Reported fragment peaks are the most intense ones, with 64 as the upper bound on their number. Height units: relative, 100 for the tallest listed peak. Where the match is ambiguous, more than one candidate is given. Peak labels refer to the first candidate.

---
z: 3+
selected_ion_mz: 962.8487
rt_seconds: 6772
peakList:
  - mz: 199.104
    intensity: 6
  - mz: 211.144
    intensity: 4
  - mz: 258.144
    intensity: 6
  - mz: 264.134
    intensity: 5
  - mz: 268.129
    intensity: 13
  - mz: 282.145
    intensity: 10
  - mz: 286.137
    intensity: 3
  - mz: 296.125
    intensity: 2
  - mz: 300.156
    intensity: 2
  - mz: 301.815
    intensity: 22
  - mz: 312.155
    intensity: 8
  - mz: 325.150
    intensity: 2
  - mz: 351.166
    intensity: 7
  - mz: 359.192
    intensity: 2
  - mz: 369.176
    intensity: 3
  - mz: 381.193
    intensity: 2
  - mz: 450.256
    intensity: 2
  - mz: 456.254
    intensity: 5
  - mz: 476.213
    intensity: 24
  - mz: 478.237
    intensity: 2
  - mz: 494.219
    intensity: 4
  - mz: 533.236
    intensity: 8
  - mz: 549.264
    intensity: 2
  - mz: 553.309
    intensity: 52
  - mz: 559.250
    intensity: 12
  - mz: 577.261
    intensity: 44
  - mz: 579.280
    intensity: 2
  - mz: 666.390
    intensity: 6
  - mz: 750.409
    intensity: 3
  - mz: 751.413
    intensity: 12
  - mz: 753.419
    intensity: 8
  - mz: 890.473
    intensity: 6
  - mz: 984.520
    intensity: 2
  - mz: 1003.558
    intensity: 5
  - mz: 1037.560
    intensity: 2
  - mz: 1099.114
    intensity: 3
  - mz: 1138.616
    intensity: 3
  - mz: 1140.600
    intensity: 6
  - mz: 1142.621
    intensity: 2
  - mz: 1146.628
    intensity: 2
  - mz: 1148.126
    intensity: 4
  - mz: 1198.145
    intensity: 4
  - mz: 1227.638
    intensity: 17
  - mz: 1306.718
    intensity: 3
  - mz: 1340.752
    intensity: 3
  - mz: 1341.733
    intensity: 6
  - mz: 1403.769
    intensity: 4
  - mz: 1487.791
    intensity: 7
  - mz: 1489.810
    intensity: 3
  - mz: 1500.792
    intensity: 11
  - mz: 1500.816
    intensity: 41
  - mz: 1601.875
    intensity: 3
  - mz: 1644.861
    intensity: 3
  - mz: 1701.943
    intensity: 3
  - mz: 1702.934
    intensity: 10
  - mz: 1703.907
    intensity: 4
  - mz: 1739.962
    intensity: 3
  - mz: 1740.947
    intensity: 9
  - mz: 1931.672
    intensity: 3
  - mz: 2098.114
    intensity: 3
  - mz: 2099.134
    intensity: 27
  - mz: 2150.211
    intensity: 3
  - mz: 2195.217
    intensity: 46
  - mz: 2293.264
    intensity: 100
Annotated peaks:
y4 456.254
y5 553.309
y6 666.390
y7 753.419
y8 890.473
y9 1003.558
y10 1140.600
y11 1227.638
y12 1340.752
y13 1487.791
y15 1701.943
y18 2098.114
y19 2195.217
y20^2 1146.628
b3 296.125
b5 494.219
b5-H2O 476.213
b6-H2O 577.261
a3 268.129
int(PSP-H2O) 264.134
int(PSP) 282.145
int(SPT) 286.137
int(PTT) 300.156
Peptide candidates:
- [Gln->pyro-Glu]-QPSPTTPPPWLTLFLSHLHSLPPPSR, 0.99
Formula: C137H204N34O35 | Monoisotopic mass: 2885.5228 Da | Intensity explained: 44% | Bond coverage: 16 of 25 | Species: Sordaria macrospora | Observed mass: 2885.524 Da | Residues whose order the peaks leave open: Q1-S3, P4-T5, P9-L11, T12-L13, P23-R26

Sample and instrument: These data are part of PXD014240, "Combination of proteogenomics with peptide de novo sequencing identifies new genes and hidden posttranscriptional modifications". The sample was prepared from Sordaria macrospora. Sample details: strain: R19027 (wild type); genotype: wild type; genome: PRJNA391581; material: mycelium; time: 7 days; medium: BMM liquid medium; method: trypsin digestion, pH 8. Proteolytic enzyme: trypsin.